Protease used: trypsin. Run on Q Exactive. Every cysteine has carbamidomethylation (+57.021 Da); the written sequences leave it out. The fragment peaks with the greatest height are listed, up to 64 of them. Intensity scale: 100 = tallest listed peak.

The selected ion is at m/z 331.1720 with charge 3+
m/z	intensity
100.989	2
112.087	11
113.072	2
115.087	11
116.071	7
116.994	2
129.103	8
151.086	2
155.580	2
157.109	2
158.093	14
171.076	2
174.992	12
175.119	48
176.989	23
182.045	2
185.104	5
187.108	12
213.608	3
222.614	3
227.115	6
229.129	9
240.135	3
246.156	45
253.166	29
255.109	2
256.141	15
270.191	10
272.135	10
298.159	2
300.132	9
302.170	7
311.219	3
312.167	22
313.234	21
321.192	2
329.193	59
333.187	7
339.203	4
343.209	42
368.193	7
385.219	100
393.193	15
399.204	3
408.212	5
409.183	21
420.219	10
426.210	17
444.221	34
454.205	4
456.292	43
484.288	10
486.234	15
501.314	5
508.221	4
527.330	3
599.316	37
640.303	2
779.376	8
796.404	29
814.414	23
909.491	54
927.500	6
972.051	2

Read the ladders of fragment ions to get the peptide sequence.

Precursor record: m/z 331.1720 | charge 3+ | neutral mass 990.494 Da.

Reading the y ions from the C-terminus, with water plus a proton (19.018) as the start:
y1 175.119: +156.101 = R
y2 246.156: +71.037 = A
y3 393.193: +147.037 = M(+15.99)
y4 508.221: +115.028 = D
Final y -> MH+: 483.28 = a gap (residues unknown)

b ladder, read from the N-terminal end, beginning with a proton (1.007):
b2 270.191: +269.184 = a mass that would fit L/I + R
b3 385.219: +115.028 = D
b4 484.288: +99.069 = V
b5 599.316: +115.028 = D
Taking water and the last b ion from MH+ leaves 374.17 = a gap (residues unknown)

Putting the steps together: (269.184 Da)DVDM[+15.9949]AR. This is not a full sequence.

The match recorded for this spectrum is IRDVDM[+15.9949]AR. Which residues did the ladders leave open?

269.184 = IR (calculated 269.185)
The whole peptide comes to 990.492 Da, against 990.494 measured.

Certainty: 0.99
Labelled peaks:
112.087  imm(R-NH3)
157.109  y1-H2O
158.093  y1-NH3
175.119  y1
229.129  y2-NH3
246.156  y2
253.166  b2-NH3
270.191  b2
329.193  y3-CH4SO
368.193  b3-NH3
385.219  b3
393.193  y3
444.221  y4-CH4SO
456.292  a4
484.288  b4
486.234  internal RDVD
508.221  y4
599.316  b5
814.414  y7-CH4SO